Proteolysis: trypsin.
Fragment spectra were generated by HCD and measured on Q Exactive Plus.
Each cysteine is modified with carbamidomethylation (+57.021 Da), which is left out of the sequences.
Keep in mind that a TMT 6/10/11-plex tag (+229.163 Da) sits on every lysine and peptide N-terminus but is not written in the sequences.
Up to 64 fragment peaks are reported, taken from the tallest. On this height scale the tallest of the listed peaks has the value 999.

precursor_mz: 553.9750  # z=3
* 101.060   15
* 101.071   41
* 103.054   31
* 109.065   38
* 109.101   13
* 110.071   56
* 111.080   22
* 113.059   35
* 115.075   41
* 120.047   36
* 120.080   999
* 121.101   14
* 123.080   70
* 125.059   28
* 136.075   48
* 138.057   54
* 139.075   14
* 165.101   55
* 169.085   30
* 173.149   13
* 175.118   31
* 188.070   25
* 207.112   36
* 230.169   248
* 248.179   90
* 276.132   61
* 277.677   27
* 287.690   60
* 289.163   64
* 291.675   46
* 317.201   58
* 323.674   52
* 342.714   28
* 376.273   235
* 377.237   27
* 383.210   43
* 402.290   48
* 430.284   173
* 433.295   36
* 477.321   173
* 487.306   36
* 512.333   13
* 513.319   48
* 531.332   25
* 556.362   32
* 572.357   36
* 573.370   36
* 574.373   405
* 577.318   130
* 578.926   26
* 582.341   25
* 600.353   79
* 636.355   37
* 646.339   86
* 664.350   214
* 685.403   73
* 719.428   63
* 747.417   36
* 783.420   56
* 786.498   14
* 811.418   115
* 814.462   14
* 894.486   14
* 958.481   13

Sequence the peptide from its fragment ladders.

The precursor, m/z 553.9750 with charge state 3+, has neutral mass 1658.903 Da.

The y ions, taken from the C-terminus, build up from water plus a proton (19.018):
y1 376.273: +357.255 = K(+229.16)
y2 477.321: +101.048 = T
y3 574.373: +97.052 = P
Interval from the last y ion to the full peptide (MH+): 1085.54 = a gap of unknown composition

Reading from the N-terminal end, the b series starts at a proton (1.007):
b1 317.201: +316.194 = S with the terminal +229.16
b2 430.284: +113.083 = L/I
b3 577.318: +147.034 = M(+15.99)
b4 664.350: +87.032 = S
b5 811.418: +147.068 = F
b6 958.481: +147.063 = F

b 958.481 plus y 574.373 differs from the neutral mass plus two protons by 128.06 = Q

The peptide comes out as SIM[Oxidation]SFFQPTK, calculated mass 1658.911 Da. Caveat: nothing in these steps tells L from I.

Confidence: confident
Fragment assignments: y1 = 376.273; y2 = 477.321; y3 = 574.373; y3++ = 287.690; b1 = 317.201; b2 = 430.284; b3 = 577.318; b4 = 664.350; b5 = 811.418; b6 = 958.481; y3-H2O = 556.362; y4-NH3 = 685.403; y4-H2O++ = 342.714; b3-CH4SO = 513.319; b4-CH4SO = 600.353; b4-H2O = 646.339; b5-CH4SO = 747.417; b6-CH4SO = 894.486; a2 = 402.290; a4 = 636.355; a5 = 783.420; int(FQ) = 276.132; imm. Q = 101.071; imm. F = 120.080; intact tag = 230.169